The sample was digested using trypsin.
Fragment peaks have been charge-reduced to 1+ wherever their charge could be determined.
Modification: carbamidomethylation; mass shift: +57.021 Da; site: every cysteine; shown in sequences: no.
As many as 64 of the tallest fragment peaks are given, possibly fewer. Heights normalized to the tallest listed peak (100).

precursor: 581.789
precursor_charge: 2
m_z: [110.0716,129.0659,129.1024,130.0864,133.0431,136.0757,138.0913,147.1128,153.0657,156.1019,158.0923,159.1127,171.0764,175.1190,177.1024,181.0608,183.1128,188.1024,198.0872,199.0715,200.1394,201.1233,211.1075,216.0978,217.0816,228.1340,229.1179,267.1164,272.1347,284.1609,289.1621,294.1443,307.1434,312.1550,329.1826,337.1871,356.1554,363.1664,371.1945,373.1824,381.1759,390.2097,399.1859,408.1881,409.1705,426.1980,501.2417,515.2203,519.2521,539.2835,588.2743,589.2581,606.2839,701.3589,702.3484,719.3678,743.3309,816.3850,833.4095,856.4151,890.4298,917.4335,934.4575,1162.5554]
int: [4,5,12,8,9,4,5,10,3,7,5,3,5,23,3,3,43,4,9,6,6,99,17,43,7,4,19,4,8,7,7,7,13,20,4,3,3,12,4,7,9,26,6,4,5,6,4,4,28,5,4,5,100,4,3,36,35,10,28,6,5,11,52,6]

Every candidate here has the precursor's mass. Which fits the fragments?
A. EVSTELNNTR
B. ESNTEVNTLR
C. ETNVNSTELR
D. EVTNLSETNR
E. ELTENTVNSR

D, peptide EVTNLSETNR.

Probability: 99%
Fragment ions:
158.0923 → y1-NH3
175.1190 → y1
188.1024 → internal TN-CO
198.0872 → internal TN-H2O
199.0715 → internal SE-H2O
200.1394 → internal NL-CO
201.1233 → a2
211.1075 → b2-H2O
216.0978 → internal TN
217.0816 → internal SE
228.1340 → internal NL
229.1179 → b2
272.1347 → y2-NH3
289.1621 → y2
312.1550 → b3-H2O
329.1826 → internal TNL
373.1824 → y3-NH3
390.2097 → y3
426.1980 → b4-H2O
501.2417 → y4-H2O
519.2521 → y4
539.2835 → b5-H2O
588.2743 → y5-H2O
589.2581 → y5-NH3
606.2839 → y5
701.3589 → y6-H2O
702.3484 → y6-NH3
719.3678 → y6
816.3850 → y7-NH3
833.4095 → y7
917.4335 → y8-NH3
934.4575 → y8